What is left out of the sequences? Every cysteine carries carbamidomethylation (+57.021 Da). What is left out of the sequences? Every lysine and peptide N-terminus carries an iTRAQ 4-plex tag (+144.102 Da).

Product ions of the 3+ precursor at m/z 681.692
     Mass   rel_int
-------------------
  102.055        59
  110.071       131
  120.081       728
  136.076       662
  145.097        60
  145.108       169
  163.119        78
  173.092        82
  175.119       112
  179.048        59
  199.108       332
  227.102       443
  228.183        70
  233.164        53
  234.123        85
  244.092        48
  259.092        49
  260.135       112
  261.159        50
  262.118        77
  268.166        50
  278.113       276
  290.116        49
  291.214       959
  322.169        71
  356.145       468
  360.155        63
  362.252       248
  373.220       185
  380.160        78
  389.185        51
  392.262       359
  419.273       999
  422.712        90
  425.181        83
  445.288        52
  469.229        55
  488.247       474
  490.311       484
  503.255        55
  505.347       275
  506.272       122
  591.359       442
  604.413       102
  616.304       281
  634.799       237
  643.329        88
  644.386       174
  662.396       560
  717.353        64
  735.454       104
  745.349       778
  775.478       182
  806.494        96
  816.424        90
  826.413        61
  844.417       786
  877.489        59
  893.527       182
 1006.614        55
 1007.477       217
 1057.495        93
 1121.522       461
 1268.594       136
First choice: DIN(deam)QEVYNFLATAGAK (near certain)
Modified residues: deamidation on N3
Molecular formula: C86[13C]6H143N21[15N]2O29
Theoretical neutral mass: 2042.0564 Da
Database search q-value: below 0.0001
Protein match: Aconitate hydratase, mitochondrial (Aco2, Q99KI0)
Protein positions: 145-160
Observed mass: 2042.054 Da
Order not fixed by the main ion series: none
What each peak is: 291.214 (y1), 362.252 (y2), 419.273 (y3), 490.311 (y4), 591.359 (y5), 662.396 (y6), 775.478 (y7), 260.135 (b1), 373.220 (b2), 488.247 (b3), 616.304 (b4), 745.349 (b5), 844.417 (b6), 1007.477 (b7), 1121.522 (b8), 1268.594 (b9), 644.386 (y6-H2O), 826.413 (b6-H2O), 717.353 (a5), 816.424 (a6), 145.097 (int(AT-CO)), 173.092 (int(AT)), 233.164 (int(FL-CO)), 234.123 (int(NF-CO)), 244.092 (int(N(deam)Q)), 261.159 (int(FL)), 262.118 (int(NF)), 278.113 (int(YN)), 425.181 (int(YNF)), 102.055 (Imm-E), 120.081 (Imm-F), 136.076 (Imm-Y), 145.108 (tag ion)

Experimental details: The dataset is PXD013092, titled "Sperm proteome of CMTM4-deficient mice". The sample comes from Mus musculus. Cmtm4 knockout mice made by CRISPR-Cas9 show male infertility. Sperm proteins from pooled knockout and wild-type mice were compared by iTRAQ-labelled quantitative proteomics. Sample conditions: material: sperm; itraq mix: Cmtm4 knockout and wild type. Enzymatic digestion was performed using trypsin. Recorded on Q Exactive.